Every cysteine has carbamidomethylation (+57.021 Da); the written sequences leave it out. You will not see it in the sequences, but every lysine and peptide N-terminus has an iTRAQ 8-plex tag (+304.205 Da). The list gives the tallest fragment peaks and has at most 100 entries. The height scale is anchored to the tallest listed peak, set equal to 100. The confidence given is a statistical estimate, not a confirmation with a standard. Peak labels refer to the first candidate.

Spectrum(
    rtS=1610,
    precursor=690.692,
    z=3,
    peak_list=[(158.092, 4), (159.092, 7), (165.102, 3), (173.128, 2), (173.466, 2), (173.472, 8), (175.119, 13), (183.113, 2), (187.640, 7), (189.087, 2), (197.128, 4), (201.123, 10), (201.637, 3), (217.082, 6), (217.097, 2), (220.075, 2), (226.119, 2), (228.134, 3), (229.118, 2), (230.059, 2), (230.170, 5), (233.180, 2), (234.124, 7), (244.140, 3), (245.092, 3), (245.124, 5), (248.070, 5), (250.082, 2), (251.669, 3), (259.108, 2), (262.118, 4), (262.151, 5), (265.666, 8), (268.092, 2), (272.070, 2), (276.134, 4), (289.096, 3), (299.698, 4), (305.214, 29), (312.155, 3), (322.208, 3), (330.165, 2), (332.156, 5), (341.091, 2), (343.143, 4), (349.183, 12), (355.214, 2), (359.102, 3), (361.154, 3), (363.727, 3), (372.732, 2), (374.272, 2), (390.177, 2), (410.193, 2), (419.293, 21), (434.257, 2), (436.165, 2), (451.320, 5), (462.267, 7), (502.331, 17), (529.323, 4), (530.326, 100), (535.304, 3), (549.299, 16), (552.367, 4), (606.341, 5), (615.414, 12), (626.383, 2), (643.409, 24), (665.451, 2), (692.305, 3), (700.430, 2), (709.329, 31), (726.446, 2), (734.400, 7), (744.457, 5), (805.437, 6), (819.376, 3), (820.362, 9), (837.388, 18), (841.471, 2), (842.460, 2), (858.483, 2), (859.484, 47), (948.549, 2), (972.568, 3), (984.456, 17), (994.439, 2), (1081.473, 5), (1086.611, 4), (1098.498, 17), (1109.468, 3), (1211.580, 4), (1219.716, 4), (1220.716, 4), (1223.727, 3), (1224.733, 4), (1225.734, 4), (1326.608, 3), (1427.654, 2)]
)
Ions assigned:
m/z 175.12: y(1)
m/z 262.15: y(2)
m/z 349.18: y(3)
m/z 462.27: y(4)
m/z 549.30: y(5)
m/z 709.33: y(6)
m/z 837.39: y(7)
m/z 984.46: y(8)
m/z 1098.50: y(9)
m/z 1211.58: y(10)
m/z 1326.61: y(11)
m/z 1427.65: y(12)
m/z 530.33: b(2)
m/z 643.41: b(3)
m/z 744.46: b(4)
m/z 859.48: b(5)
m/z 972.57: b(6)
m/z 1086.61: b(7)
m/z 158.09: y(1)-NH3
m/z 244.14: y(2)-H2O
m/z 245.12: y(2)-NH3
m/z 332.16: y(3)-NH3
m/z 692.31: y(6)-NH3
m/z 819.38: y(7)-H2O
m/z 820.36: y(7)-NH3
m/z 410.19: y(7)-H2O++
m/z 1081.47: y(9)-NH3
m/z 626.38: b(3)-NH3
m/z 726.45: b(4)-H2O
m/z 841.47: b(5)-H2O
m/z 842.46: b(5)-NH3
m/z 374.27: a(1)
m/z 502.33: a(2)
m/z 615.41: a(3)
m/z 173.13: internal SL-CO
m/z 183.11: internal SL-H2O
m/z 189.09: internal TD-CO
m/z 201.12: internal SL
m/z 217.08: internal TD
m/z 220.08: internal CS-CO
m/z 228.13: internal IN
m/z 229.12: internal DI
m/z 230.06: internal CS-H2O
m/z 234.12: internal NF-CO
m/z 248.07: internal CS
m/z 262.12: internal NF
m/z 276.13: internal FQ
m/z 289.10: internal QC
m/z 312.16: internal ITD-H2O
m/z 330.17: internal ITD
m/z 343.14: internal CSL-H2O
m/z 361.15: internal CSL
m/z 390.18: internal NFQ
m/z 436.17: internal FQC
m/z 305.21: cleaved tag
Best candidate: PQITDINFQCSLSSR
Probability correct: 99%
Modifications: only the fixed ones
Formula: C81[13C]7H144N25[15N]O29S
Share of listed intensity explained: 74%
Bonds covered: 13 of 14
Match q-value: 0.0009
Taxon: Saccharomyces cerevisiae
Neutral mass: 2069.054 Da

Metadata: The sample derives from Saccharomyces cerevisiae. Proteins were subjected to digestion with trypsin. Fragmentation = HCD.